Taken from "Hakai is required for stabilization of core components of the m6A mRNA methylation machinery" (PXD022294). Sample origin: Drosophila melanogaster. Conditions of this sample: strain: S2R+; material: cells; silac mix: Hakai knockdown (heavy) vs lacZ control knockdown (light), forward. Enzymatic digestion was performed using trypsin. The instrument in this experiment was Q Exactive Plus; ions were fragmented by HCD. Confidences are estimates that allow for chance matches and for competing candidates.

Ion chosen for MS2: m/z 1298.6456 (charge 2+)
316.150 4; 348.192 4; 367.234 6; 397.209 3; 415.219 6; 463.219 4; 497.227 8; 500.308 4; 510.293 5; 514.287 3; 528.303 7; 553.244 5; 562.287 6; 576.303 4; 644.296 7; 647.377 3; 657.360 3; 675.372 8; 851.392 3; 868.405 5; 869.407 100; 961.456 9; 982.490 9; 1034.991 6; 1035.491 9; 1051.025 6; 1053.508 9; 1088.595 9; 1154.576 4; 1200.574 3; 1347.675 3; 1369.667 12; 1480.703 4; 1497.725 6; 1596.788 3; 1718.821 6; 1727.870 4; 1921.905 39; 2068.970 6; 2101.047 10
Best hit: VLDSLFPC[Nethylmaleimide]VQGGTTAIPGAFGC[Nethylmaleimide]GK[Label:13C(6)15N(2)]
Confidence: firm
Modifications: N-ethylmaleimide on C8, N-ethylmaleimide on C22 and a heavy SILAC label on K24 | Chemical formula: C110[13C]6H178N26[15N]2O35S2 | Calculated mass: 2595.2593 Da | Cleavages seen: 11 of 23 | Precursor neutral mass: 2595.277 Da | Order not fixed by the main ion series: V1-S4, P7-C8, G11-T13, T14-A15, P17-A19, G21-K24
What each peak is: 869.407 y8; 1921.905 y18; 1369.667 y14; 961.456 y18 2+; 982.490 y9; 1035.491 y19 2+ isotope; 497.227 y4; 675.372 b6; 644.296 y5; 528.303 b5; 1034.991 y19 2+; 1497.725 y15; 2068.970 y19; 415.219 b4; 553.244 internal-PC[Nethylmaleimide]VQ; 510.293 b5-H2O; 316.150 internal-LDS; 500.308 a5; 1480.703 y15-NH3; 348.192 internal-SLF; 1154.576 y11; 1727.870 b16; 463.219 internal-DSLF; 657.360 b6-H2O; 1596.788 y16; 647.377 a6; 397.209 b4-H2O